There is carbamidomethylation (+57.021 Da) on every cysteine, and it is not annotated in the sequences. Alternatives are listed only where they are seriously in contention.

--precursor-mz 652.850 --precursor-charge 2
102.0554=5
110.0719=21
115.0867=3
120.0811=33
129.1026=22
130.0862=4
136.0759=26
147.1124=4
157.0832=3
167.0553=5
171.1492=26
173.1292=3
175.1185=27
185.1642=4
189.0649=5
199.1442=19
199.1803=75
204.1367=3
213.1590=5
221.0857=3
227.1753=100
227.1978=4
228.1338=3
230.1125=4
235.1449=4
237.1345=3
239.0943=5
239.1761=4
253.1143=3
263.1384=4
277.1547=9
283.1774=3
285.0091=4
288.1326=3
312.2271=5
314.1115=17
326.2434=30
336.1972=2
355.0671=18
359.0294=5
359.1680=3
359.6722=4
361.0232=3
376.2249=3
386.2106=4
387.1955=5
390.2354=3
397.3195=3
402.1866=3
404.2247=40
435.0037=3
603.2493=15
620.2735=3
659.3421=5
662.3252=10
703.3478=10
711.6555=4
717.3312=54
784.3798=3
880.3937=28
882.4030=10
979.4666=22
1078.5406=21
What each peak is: 147.1124 [y1], 129.1026 [y1-H2O], 130.0862 [y1-NH3], 102.0554 [a1], 136.0759 [imm. Y]
Proposed peptide: EPVVYPWMRK
Estimated probability: 55%
Competing matches: none of these, probability 45%

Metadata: The sample originates from Homo sapiens. Conditions of this sample: material: tumor-near breast tissue section; clinical group: breast adenocarcinoma; method: label-free LC-MS/MS, Q Exactive. Cleaved with trypsin. The spectra were recorded with HCD fragmentation.